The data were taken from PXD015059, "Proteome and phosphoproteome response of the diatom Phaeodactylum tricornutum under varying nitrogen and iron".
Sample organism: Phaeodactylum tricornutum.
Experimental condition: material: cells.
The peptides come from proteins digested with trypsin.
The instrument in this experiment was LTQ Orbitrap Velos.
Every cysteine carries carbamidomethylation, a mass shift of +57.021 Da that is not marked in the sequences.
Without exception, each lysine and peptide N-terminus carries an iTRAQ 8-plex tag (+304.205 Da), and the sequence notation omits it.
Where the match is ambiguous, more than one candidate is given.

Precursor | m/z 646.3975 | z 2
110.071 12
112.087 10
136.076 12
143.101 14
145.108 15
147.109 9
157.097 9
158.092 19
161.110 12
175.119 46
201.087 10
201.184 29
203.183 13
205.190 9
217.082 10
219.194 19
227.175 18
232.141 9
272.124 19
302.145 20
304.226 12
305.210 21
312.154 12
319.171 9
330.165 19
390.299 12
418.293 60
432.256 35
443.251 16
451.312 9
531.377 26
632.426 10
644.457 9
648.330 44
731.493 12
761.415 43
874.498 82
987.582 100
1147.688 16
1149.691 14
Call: ILISELSGR
ID confidence: confident
Modified residues: only the fixed ones; Calculated mass: 1290.7814 Da; Matched intensity: 61%; Bonds covered: 8 of 8; Organism: Phaeodactylum tricornutum; Observed mass: 1290.780 Da; Stretches of unproven order: none
Labelled peaks: imm(R-17) (112.087), y1-17 (158.092), y1 (175.119), int. SE (217.082), int. LI (227.175), y2 (232.141), y3-17 (302.145), intact tag (305.210), int. ISE-18 (312.154), y3 (319.171), int. ISE (330.165), a1 (390.299), b1 (418.293), y4 (432.256), int. LISE (443.251), b2 (531.377), b3 (644.457), y6 (648.330), b4 (731.493), y7 (761.415), y8 (874.498)